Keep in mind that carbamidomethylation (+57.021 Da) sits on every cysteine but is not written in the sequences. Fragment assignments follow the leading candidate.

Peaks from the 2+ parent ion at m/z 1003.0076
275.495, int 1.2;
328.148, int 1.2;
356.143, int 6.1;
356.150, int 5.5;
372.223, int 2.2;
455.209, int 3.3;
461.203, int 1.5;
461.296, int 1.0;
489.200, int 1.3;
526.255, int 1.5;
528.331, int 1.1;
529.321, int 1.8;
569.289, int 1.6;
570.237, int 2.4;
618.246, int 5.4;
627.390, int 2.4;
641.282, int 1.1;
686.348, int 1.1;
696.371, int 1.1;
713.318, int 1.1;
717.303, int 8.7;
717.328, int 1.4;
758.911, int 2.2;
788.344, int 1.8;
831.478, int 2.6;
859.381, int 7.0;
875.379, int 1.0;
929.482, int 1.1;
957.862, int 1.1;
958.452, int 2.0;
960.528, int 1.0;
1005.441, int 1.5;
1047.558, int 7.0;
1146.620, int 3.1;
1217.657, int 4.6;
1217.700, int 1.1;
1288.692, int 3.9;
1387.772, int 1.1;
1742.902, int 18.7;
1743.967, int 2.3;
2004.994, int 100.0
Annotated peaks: [(372.223, "y4"), (528.331, "y5 +R"), (627.390, "y6 +V"), (831.478, "y8 +GF"), (960.528, "y9 +E"), (1047.558, "y10 +S"), (1146.620, "y11 +V"), (1217.657, "y12 +A"), (1288.692, "y13 +A"), (1387.772, "y14 +V"), (758.911, "y15^2 +E"), (1742.902, "y17 +PE"), (929.482, "y18^2 +D"), (489.200, "b4"), (618.246, "b5 +E"), (717.303, "b6 +V"), (788.344, "b7 +A"), (859.381, "b8 +A"), (958.452, "b9 +V"), (461.203, "a4"), (2004.994, "precursor"), (356.143, "PEE internal")]
Putative IDs:
1. FDPEEVAAVSEGFVRPGAK (confidence 99%)
Mods: none
Monoisotopic mass: 2003.9953 Da
Matched intensity: 85%
Bond coverage: 13 of 18
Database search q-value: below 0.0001
Residues whose order the peaks leave open: P3-E4, G12-F13, P16-K19

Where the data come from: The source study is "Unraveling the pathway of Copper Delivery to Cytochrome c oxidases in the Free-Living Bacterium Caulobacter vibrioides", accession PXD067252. This sample is of Caulobacter vibrioides NA1000 origin. Conditions of this sample: strain: NA1000; material: whole cells. Protein digestion was performed with trypsin. For these measurements the instrument was timsTOF Pro.